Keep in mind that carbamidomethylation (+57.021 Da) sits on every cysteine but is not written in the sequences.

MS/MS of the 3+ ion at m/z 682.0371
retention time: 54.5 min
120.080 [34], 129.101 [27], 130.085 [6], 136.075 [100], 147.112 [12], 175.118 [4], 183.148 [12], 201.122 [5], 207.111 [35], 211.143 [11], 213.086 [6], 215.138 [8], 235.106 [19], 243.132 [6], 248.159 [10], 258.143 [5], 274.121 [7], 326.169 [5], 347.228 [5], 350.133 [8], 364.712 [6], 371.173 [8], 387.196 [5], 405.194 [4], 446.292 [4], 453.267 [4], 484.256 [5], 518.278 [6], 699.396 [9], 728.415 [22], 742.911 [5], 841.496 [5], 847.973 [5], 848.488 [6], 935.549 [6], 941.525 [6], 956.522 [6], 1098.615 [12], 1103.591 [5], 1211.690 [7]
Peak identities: 120.080 is imm. F, 129.101 is y1-H2O+, 130.085 is y1-NH3+, 136.075 is imm. Y, 147.112 is y1+, 183.148 is int(PL-CO), 201.122 is int(VT), 207.111 is a2+, 211.143 is int(PL), 213.086 is int(DP), 215.138 is y4-NH3++, 235.106 is b2+, 248.159 is y2+, 274.121 is int(LC), 326.169 is int(DPL), 347.228 is y3+, 350.133 is b3+, 371.173 is int(PLC), 446.292 is y4+, 484.256 is int(PLCL), 742.911 is y12++, 847.973 is y14++, 935.549 is y8+, 1098.615 is y9+, 1211.690 is y10+
Matches:
* YADPLCLLYFDKVVVTK: 90%
Modifications: only the fixed ones | Molecular formula: C97H150N20O26S | Calculated mass: 2043.0751 Da | Precursor error: +7.0 ppm | Intensity explained: 79% | Backbone bonds with an ion: 10 of 16 | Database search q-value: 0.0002 | Neutral mass: 2043.089 Da
Looks chimeric with: VKVGDTVIEFDLPLLEEK (3+), giving 405.194 is y3+, 518.278 is y4+, 699.396 is b7+, 728.415 is y6+, 841.496 is y7+, 941.525 is b9+, 956.522 is y8+, 1103.591 is y9+

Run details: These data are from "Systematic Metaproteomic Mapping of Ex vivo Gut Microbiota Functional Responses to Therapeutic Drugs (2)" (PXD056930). Experimental condition: organism: human gut metagenome; material: feces (ex vivo cultured gut microbiota). Cleavage enzyme: trypsin. Mass spectrometer Orbitrap Exploris 480, fragmentation HCD.